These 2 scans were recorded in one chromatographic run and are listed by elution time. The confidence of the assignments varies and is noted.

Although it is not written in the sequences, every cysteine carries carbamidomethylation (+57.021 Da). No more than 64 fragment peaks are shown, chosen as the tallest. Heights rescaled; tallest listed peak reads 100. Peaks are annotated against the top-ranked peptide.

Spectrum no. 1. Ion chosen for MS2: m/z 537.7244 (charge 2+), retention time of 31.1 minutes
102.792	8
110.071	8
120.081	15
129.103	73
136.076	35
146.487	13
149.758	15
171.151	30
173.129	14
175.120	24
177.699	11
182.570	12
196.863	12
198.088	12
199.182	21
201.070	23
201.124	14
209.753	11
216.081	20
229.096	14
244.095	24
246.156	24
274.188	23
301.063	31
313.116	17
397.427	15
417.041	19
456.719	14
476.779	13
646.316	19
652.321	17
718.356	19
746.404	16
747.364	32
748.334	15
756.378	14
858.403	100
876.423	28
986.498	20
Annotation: no assignments
Peptide call: unassigned

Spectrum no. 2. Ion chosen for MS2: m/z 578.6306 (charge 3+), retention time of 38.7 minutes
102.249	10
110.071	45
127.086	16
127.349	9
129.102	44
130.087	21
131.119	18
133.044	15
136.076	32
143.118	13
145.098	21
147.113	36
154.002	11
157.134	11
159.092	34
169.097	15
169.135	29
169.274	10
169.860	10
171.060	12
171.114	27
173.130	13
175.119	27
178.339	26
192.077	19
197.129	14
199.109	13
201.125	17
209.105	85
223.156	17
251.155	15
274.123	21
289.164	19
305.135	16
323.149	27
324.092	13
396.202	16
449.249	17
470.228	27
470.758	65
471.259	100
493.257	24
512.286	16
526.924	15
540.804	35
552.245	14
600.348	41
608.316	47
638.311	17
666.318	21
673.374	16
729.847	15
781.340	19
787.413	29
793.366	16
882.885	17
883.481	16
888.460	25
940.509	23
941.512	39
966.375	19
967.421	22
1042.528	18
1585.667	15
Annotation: no assignments
Peptide call: not identified

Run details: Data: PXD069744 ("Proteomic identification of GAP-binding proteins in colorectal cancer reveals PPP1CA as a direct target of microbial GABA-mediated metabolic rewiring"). The sample is from Homo sapiens. Sample conditions: strain: RKO; material: cell lysate; health: colorectal cancer; treatment: glyceraldehyde 3-phosphate. The peptides come from proteins digested with trypsin. The peptide ions were fragmented by HCD; the mass spectrometer was Orbitrap Fusion Lumos.